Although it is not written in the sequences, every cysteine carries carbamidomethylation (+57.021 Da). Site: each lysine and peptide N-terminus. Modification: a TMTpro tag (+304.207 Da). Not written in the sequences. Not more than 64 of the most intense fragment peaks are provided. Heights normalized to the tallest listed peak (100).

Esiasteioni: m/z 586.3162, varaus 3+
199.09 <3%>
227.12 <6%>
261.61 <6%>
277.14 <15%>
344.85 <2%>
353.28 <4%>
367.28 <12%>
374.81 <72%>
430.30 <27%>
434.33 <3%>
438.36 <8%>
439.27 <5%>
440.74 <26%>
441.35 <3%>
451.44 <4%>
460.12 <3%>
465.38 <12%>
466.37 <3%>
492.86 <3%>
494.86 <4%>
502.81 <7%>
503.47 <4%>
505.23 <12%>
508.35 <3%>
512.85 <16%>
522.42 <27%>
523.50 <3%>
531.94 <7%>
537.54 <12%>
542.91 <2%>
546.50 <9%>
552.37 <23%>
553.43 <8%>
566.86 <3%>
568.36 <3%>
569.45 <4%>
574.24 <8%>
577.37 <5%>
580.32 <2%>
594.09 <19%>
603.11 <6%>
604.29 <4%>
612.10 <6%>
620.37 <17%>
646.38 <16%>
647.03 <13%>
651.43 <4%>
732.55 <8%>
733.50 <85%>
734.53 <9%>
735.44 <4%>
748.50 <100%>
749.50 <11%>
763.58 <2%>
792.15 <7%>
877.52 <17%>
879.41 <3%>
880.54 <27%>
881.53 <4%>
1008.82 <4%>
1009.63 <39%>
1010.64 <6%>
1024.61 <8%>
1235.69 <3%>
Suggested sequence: EWLFEPEPHLR, probability 99%
Elemental formula: C77[13C]7H122N18[15N]2O21
Calculated monoisotopic mass: 1755.9269 Da
Cleavages seen: 8 of 10
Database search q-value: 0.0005
Order not shown by the fragments: P8-L10
Ions assigned:
- y4, 522.42
- y5, 651.43
- y6, 748.50
- y6(2+), 374.81
- y7, 877.52
- y8, 1024.61
- y8(2+), 512.85
- y9(2+), 569.45
- b1, 434.33
- b2, 620.37
- b3, 733.50
- b3(2+), 367.28
- b4, 880.54
- b4(2+), 440.74
- b5, 1009.63
- b7, 1235.69
- b10(2+), 792.15
- y7-H2O(2+), 430.30
- b5(2+) or y4-NH3, 505.23
- y4 13C, 523.50
- b3 13C, 734.53
- y6 13C, 749.50
- b4 13C, 881.53
- b5 13C, 1010.64

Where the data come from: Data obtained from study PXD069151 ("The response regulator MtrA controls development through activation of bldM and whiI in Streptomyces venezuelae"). The origin of the sample is Streptomyces venezuelae. Sample conditions: strain: NRRL B-65442; material: mycelium from agar colonies; time: 5 days; mixed channels: wild type and mtrA deletion, each on MYM agar and R2YE agar; genome: NZ_CP018074.1. Proteolysis was carried out with trypsin. The mass spectrometer used was Orbitrap Eclipse, with CID as the fragmentation method. Fragment masses are of low resolution, good to about 0.5 m/z.